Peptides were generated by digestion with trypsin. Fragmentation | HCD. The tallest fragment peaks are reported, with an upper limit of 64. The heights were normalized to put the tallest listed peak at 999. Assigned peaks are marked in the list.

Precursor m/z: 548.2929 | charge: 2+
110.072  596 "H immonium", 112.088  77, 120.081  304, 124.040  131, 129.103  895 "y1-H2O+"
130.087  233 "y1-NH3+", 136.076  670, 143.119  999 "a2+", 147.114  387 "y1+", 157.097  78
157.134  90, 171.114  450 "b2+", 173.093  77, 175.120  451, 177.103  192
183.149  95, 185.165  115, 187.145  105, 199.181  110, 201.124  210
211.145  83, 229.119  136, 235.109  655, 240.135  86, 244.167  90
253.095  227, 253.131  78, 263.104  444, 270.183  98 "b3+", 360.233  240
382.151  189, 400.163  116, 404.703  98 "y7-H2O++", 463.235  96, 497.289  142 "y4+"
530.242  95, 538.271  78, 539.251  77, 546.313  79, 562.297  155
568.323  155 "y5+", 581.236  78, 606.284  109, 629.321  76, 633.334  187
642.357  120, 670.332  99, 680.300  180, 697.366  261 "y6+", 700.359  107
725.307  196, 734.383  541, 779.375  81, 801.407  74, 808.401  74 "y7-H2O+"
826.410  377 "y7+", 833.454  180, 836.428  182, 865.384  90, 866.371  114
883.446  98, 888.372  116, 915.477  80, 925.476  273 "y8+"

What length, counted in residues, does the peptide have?
The peptide has 10 residues.

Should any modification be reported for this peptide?
None.

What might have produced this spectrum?
  GIVEEAHNVK (confidence 99%)